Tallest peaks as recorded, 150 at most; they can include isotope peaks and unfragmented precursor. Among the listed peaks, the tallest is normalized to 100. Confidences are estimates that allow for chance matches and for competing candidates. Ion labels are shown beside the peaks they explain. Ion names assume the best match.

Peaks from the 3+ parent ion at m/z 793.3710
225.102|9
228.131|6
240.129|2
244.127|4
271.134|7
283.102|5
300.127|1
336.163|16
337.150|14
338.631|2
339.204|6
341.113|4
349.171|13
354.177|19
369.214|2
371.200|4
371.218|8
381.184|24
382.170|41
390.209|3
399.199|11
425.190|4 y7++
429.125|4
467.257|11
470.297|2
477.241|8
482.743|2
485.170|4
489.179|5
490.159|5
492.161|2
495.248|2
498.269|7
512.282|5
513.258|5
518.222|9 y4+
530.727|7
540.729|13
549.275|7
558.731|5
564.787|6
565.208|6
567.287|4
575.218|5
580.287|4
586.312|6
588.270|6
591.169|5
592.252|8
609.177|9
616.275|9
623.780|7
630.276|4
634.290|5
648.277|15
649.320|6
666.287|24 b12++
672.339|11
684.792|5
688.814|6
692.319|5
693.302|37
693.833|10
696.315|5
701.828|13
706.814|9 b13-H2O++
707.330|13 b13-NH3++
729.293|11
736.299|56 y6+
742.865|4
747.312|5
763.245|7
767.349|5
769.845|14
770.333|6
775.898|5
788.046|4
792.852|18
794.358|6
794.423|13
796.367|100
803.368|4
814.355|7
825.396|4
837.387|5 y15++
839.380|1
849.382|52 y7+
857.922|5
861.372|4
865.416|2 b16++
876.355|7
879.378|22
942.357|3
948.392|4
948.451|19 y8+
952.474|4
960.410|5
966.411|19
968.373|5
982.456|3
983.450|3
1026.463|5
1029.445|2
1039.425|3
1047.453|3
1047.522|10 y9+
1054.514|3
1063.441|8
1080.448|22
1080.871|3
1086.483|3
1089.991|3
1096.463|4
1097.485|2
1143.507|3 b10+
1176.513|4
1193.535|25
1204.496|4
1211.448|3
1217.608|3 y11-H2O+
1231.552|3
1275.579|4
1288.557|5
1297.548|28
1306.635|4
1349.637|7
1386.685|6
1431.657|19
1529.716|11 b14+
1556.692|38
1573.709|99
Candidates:
1. LSQM(+15.99)QTHVSDTSVVLSMDNNR - 50%
2. none of these - 50%
Neutral mass: 2377.091 Da

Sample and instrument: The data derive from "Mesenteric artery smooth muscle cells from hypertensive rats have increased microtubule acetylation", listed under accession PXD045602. In terms of species, the sample is from Rattus norvegicus. Sample conditions: material: mesenteric artery; extract: anti-acetylated tubulin immunoprecipitation, trypsin and Glu-C digest. The proteins were cleaved with trypsin. Run on timsTOF Pro. Fragment peaks have been charge-reduced to 1+ wherever their charge could be determined.